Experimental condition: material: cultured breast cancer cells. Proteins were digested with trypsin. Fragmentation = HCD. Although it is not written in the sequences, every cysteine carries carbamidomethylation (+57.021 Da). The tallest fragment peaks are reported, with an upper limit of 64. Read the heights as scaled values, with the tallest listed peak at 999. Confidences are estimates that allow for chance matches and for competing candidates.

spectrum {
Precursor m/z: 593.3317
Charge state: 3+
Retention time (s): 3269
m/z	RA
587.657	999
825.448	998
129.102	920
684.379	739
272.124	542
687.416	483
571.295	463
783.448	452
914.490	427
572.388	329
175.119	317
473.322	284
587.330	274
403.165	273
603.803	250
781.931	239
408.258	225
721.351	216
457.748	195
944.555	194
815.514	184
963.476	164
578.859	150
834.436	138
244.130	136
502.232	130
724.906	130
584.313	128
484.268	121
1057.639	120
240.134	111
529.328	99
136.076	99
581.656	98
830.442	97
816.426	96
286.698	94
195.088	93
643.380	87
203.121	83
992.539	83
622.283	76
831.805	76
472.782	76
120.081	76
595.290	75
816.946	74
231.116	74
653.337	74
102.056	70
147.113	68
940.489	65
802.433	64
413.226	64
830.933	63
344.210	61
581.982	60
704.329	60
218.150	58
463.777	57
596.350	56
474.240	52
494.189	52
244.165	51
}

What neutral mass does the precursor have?
Multiplying (m/z − 1.00728) by 3 gives a neutral mass of 1776.973 Da.

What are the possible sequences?
#1 KSNYEVLEKDVGLKR (firm)

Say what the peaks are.
E immonium 102.06
Y immonium 136.08
y1 175.12
int. KD 244.13
int. DVG 272.12
y5^2+ 286.70
y6^2+ 344.21
y7^2+ 408.26
y8-H2O^2+ 463.78
y8^2+ 472.78
y4 473.32
int. SNYE 494.19
y9^2+ 529.33
y5 572.39
y10^2+ 578.86
p-H2O^3+ 587.33
p-NH3^3+ 587.66
b10-NH3^2+ 595.29
b10^2+ 603.80
b5 622.28
y11^2+ 643.38
b11^2+ 653.34
y6 687.42
b6-NH3 704.33
b6 721.35
y12^2+ 724.91
y13^2+ 781.93
b14^2+ 802.43
y7 815.51
b7-H2O 816.43
y14^2+ 825.45
b7 834.44
y8 944.56
b8 963.48
y9 1057.64

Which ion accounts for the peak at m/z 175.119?
The ion at m/z 175.119 is y1, corresponding to the last residue (R), charge 1+.

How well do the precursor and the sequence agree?
Computed m/z 593.3317, giving -0.1 ppm error.

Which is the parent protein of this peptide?
Focal adhesion kinase 1 (PTK2, Q05397), residues 191 to 205.